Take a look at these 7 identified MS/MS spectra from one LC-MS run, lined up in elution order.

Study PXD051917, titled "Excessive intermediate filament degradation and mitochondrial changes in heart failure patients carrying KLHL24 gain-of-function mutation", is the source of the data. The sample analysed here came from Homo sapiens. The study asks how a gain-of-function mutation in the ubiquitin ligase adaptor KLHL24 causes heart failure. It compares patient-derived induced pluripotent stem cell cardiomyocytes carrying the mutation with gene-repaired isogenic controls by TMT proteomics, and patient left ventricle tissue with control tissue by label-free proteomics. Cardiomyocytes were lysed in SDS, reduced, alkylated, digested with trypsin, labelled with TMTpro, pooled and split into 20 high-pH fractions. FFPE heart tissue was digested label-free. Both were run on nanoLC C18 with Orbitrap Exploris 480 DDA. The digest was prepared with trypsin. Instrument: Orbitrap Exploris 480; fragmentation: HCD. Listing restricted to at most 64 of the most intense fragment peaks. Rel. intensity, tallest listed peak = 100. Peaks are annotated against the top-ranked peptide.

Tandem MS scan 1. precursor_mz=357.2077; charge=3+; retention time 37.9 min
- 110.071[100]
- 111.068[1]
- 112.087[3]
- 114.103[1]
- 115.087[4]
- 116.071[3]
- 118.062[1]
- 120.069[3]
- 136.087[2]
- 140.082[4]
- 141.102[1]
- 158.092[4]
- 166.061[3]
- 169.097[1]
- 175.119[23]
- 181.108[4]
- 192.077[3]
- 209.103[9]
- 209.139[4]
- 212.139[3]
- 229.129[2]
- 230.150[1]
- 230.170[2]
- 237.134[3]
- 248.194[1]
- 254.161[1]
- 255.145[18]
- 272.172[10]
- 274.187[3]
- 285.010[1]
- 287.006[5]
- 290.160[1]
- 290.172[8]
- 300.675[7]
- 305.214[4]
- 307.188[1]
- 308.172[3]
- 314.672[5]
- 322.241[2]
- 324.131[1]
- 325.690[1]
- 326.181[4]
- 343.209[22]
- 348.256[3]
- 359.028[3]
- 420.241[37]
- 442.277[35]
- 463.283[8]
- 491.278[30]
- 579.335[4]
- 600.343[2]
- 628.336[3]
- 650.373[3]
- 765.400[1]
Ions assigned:
175.119 → y1 +R
272.172 → y2 +P
343.209 → y3 +A
442.277 → y4 +V
579.335 → y5 +H
290.172 → y5 2+
650.373 → y6 +A
325.690 → y6 2+
420.241 → b1 +[TMTpro]-D
491.278 → b2 +A
628.336 → b3 +H
314.672 → b3 2+
158.092 → y1-NH3
254.161 → y2-H2O
255.145 → y2-NH3
326.181 → y3-NH3
463.283 → a2
600.343 → a3
141.102 → AP-CO internal
169.097 → AP internal
181.108 → AH-CO internal
209.103 → AH internal
209.139 → HV-CO internal
237.134 → HV internal
308.172 → AHV internal
110.071 → H immonium
112.087 → R-NH3 immonium
305.214 → tag ion
Candidate peptides:
- [TMTpro]-DAHVAPR, probability 0.99
Intensity explained: 85%
Order taken from the database: none

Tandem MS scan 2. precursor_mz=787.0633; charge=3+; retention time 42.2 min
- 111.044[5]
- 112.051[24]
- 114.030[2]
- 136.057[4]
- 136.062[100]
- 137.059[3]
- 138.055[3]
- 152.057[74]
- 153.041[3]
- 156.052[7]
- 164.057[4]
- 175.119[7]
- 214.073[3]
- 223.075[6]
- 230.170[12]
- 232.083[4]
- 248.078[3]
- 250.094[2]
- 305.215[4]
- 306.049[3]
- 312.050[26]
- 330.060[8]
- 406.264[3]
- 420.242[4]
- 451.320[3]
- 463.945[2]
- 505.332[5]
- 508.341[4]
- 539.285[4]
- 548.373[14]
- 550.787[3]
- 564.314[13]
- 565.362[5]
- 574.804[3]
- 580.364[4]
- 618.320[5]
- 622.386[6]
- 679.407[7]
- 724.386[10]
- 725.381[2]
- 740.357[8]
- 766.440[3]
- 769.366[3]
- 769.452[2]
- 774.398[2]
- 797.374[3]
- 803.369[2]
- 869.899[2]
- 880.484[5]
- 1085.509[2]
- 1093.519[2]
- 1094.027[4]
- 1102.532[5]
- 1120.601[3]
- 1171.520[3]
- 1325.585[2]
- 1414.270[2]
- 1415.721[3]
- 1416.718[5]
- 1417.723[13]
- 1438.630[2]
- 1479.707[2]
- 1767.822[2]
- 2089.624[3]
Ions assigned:
451.320 → y1 +K[TMTpro]
508.341 → y2 +G
565.362 → y3 +G
622.386 → y4 +G
679.407 → y5 +G
766.440 → y6 +S
880.484 → y7 +N
420.242 → b1 +[TMTpro]-D
539.285 → b8 2+
574.804 → b9 2+ +A
618.320 → b10 2+ +S
1479.707 → b12 +ED
740.357 → b12 2+
797.374 → b13 2+ +N
305.215 → tag ion
Candidate peptides:
- [TMTpro]-DRASGTQGASEDNSGGGGK[TMTpro], probability 0.90
Intensity explained: 13%
Order taken from the database: R2-G8, E11-D12

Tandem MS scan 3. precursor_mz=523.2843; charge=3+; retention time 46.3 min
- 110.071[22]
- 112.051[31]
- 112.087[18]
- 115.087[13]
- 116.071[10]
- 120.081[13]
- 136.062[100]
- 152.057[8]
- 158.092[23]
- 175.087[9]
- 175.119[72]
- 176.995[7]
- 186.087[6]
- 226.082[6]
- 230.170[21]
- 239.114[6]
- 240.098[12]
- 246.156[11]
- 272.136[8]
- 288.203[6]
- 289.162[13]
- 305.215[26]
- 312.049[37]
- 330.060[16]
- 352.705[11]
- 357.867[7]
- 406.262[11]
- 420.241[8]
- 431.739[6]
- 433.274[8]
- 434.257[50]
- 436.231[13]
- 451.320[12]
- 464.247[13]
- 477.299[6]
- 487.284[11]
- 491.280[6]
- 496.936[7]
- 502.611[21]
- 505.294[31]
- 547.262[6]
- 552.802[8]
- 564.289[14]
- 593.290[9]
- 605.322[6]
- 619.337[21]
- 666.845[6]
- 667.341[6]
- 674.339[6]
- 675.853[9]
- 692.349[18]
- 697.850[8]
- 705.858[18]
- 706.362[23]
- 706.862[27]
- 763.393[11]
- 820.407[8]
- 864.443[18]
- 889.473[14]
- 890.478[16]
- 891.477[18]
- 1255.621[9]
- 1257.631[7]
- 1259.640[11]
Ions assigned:
175.119 → y1 +R
464.247 → y4 +TST
593.290 → y5 +E
763.393 → y7 +GL
864.443 → y8 +T
352.705 → b4 2+
431.739 → b6 2+ +TG
552.802 → b8 2+ +LE
158.092 → y1-NH3
112.087 → R-NH3 immonium
305.215 → tag ion
Candidate peptides:
- [TMTpro]-GRADTGLETSTR, probability 0.98
Intensity explained: 21%
Order taken from the database: G1-D4, T9-T11
Looks chimeric with: [TMTpro]-EANQQQQFNR (3+, m/z 522.94): y2 289.162, y3 436.231, b2 505.294, y4 564.289, b3 619.337, y5 692.349, y6 820.407

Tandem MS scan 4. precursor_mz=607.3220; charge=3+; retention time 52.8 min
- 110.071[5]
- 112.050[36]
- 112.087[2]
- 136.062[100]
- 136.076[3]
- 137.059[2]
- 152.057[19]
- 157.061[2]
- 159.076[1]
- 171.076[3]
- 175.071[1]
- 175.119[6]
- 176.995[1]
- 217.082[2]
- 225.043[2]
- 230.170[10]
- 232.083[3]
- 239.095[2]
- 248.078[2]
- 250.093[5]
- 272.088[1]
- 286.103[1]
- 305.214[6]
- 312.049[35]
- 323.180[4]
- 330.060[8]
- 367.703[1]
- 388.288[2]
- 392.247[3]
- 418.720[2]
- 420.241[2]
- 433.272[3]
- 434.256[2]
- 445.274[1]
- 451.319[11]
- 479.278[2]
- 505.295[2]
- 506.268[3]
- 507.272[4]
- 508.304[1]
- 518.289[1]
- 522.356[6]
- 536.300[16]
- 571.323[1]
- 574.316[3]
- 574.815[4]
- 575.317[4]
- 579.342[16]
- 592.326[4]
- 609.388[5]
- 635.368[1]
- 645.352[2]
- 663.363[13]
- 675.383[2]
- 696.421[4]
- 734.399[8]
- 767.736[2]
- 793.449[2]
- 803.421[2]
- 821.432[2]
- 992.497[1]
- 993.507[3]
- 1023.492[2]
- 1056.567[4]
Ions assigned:
451.319 → y1 +K[TMTpro]
522.356 → y2 +A
609.388 → y3 +S
696.421 → y4 +S
434.256 → b1 +[TMTpro]-E
505.295 → b2 +A
592.326 → b3 +S
663.363 → b4 +A
734.399 → b5 +A
821.432 → b6 +S
1023.492 → b8 +SD
574.316 → b3-H2O
645.352 → b4-H2O
803.421 → b6-H2O
635.368 → a4
305.214 → tag ion
Candidate peptides:
- [TMTpro]-EASAASSDTSSAK[TMTpro], probability 0.99
Intensity explained: 18%
Order taken from the database: S7-D8

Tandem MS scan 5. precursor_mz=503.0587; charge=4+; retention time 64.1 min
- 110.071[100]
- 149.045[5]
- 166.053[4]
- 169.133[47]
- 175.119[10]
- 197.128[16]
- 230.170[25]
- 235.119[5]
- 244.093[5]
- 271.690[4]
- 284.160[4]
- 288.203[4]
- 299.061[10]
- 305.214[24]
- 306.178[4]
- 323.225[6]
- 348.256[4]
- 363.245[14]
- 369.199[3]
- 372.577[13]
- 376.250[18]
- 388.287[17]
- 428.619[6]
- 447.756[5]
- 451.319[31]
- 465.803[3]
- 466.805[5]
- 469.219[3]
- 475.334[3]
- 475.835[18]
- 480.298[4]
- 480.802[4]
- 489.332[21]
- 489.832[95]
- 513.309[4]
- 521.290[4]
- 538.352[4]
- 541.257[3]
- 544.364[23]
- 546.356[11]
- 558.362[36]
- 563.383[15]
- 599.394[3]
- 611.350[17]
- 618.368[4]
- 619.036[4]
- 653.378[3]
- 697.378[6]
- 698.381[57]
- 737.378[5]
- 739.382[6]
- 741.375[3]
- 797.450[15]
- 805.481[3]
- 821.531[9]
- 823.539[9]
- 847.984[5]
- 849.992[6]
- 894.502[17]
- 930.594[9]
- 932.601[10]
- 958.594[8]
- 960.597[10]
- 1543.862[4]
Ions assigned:
451.319 → y1 +K[TMTpro]
611.350 → y2 +C[Carbamidomethyl]
306.178 → y2 2+
698.381 → y3 +S
797.450 → y4 +V
894.502 → y5 +P
447.756 → y5 2+
376.250 → b1 +[TMTpro]-A
489.332 → b2 +L
546.356 → b3 +G
489.832 → b4 2+ +K[TMTpro]
558.362 → b5 2+ +H
372.577 → b5 3+
348.256 → a1
169.133 → PV-CO internal
197.128 → PV internal
235.119 → HP internal
284.160 → PVS internal
110.071 → H immonium
305.214 → tag ion
Candidate peptides:
- [TMTpro]-ALGK[TMTpro]HPVSC[Carbamidomethyl]K[TMTpro], probability 0.99
Intensity explained: 63%
Order taken from the database: none

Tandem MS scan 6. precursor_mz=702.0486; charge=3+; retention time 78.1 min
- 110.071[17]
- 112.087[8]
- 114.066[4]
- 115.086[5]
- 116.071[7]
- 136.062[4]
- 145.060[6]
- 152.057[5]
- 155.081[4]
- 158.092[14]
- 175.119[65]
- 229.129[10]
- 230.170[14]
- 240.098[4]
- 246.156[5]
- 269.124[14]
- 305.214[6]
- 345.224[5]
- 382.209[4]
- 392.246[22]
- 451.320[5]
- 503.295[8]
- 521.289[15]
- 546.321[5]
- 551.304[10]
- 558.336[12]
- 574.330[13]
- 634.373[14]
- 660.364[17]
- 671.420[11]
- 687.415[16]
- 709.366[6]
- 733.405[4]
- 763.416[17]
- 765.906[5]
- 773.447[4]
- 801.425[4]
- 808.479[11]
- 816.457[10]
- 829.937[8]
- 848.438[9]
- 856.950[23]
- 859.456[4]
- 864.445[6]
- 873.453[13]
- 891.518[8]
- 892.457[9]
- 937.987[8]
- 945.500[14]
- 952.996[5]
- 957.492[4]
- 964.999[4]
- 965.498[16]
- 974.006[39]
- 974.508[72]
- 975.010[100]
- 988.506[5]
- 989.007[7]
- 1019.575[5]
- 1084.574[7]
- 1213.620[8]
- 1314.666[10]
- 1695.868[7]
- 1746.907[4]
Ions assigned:
175.119 → y1 +R
246.156 → y2 +A
503.295 → y5 +GSL
574.330 → y6 +A
687.415 → y7 +L
816.457 → y8 +E
945.500 → y9 +E
551.304 → y10 2+ +R
856.950 → y16 2+
392.246 → b1 +[TMTpro]-S
546.321 → b3 +PG
660.364 → b4 +N
773.447 → b5 +L
709.366 → b10 2+
765.906 → b11 2+ +L
801.425 → b12 2+ +A
829.937 → b13 2+ +G
873.453 → b14 2+ +S
158.092 → y1-NH3
229.129 → y2-NH3
1084.574 → y10-NH3
1213.620 → y11-NH3
1314.666 → y12-NH3
1695.868 → y16-NH3
848.438 → y16-NH3 2+
864.445 → b14-H2O 2+
145.060 → GS internal
155.081 → PG internal
269.124 → PGN internal
382.209 → PGNL internal
112.087 → R-NH3 immonium
305.214 → tag ion
Candidate peptides:
- [TMTpro]-SPGNLTEREELAGSLAR, probability 0.99
Intensity explained: 45%
Order taken from the database: P2-G3, T6-E7
Looks chimeric with: [TMTpro]-SELEEQQM[Oxidation]HLNVGLR (3+, m/z 701.70): y3 345.224, b2 521.289, y5 558.336, b3 634.373, y6 671.420, b4 763.416, y7 808.479, b5 892.457

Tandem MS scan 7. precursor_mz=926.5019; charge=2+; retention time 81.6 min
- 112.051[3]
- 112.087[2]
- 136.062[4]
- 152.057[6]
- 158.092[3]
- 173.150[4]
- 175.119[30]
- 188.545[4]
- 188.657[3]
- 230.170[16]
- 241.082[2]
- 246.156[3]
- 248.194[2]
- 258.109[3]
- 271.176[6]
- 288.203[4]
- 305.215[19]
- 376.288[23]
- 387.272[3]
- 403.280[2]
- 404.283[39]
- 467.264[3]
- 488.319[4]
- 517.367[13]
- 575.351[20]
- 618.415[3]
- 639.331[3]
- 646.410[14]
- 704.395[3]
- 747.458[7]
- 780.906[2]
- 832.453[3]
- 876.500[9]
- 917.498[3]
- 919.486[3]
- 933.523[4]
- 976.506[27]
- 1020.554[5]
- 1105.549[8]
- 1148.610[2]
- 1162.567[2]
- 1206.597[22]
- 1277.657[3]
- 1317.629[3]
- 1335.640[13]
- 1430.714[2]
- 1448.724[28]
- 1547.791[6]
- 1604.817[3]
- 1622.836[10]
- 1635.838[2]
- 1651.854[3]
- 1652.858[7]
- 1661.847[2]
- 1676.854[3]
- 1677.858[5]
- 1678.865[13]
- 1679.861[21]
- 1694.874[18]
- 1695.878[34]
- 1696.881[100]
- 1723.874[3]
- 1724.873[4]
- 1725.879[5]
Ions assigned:
175.119 → y1 +R
288.203 → y2 +I
387.272 → y3 +V
488.319 → y4 +T
575.351 → y5 +S
704.395 → y6 +E
832.453 → y7 +Q
919.486 → y8 +S
976.506 → y9 +G
1105.549 → y10 +E
1206.597 → y11 +T
1335.640 → y12 +E
1448.724 → y13 +L
404.283 → b1 +[TMTpro]-V
517.367 → b2 +L
646.410 → b3 +E
747.458 → b4 +T
876.500 → b5 +E
933.523 → b6 +G
1020.554 → b7 +S
1148.610 → b8 +Q
1277.657 → b9 +E
158.092 → y1-NH3
271.176 → y2-NH3
1317.629 → y12-H2O
1430.714 → y13-H2O
376.288 → a1
618.415 → a3
917.498 → p-H2O 2+
258.109 → QE internal
112.087 → R-NH3 immonium
305.215 → tag ion
Candidate peptides:
- [TMTpro]-VLETEGSQESTVIR, probability 0.99
Intensity explained: 53%
Order taken from the database: none